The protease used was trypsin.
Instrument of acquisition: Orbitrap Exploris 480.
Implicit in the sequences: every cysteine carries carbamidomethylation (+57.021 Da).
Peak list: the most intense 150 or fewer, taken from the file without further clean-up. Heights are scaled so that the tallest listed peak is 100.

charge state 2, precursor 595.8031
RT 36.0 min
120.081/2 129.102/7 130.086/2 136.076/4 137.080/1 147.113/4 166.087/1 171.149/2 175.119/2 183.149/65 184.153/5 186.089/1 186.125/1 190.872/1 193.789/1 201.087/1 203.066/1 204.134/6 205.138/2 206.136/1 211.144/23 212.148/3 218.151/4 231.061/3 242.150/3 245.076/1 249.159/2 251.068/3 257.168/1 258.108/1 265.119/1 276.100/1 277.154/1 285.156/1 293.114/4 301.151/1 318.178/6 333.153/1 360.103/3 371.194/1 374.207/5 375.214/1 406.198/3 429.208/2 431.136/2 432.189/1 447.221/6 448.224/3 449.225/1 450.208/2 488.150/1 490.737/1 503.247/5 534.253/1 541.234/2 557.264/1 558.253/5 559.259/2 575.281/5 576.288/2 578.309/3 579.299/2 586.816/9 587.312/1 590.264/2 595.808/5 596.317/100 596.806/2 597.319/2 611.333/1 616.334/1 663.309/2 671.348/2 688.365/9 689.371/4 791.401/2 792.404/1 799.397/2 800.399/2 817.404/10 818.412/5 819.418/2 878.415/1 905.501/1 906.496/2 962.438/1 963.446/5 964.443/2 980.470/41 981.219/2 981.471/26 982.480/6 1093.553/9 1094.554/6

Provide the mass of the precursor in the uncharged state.
Neutral mass: 1189.592 Da; formula: (m/z − 1.00728) × 2.

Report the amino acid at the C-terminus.
The residue is lysine (K).

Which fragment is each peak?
{"147.11": "y1", "204.13": "y2", "318.18": "y3", "447.22": "y4", "575.28": "y5", "688.37": "y6", "817.40": "y7", "980.47": "y8", "490.74": "y8++", "1093.55": "y9", "211.14": "b2", "374.21": "b3", "503.25": "b4", "616.33": "b5", "129.10": "y1-H2O", "130.09": "y1-NH3", "186.13": "y2-H2O", "301.15": "y3-NH3", "429.21": "y4-H2O", "557.26": "y5-H2O", "558.25": "y5-NH3", "799.40": "y7-H2O", "963.45": "y8-NH3", "183.15": "a2", "595.81": "prec++", "242.15": "internal IQ", "249.16": "internal IY-CO", "258.11": "internal QE", "265.12": "internal YE-CO", "277.15": "internal IY", "293.11": "internal YE", "371.19": "internal EIQ", "406.20": "internal IYE", "534.25": "internal YEIQ", "136.08": "immonium Y", "137.08": "immonium Y M+1", "184.15": "a2 M+1", "205.14": "y2 M+1", "212.15": "b2 M+1", "375.21": "b3 M+1", "448.22": "y4 M+1", "449.23": "y4 M+2", "559.26": "y5-NH3 M+1", "576.29": "y5 M+1", "689.37": "y6 M+1", "818.41": "y7 M+1", "819.42": "y7 M+2", "964.44": "y8-NH3 M+1", "981.47": "y8 M+1", "982.48": "y8 M+2", "1094.55": "y9 M+1"}

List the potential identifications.
PIYEIQENGK (confident)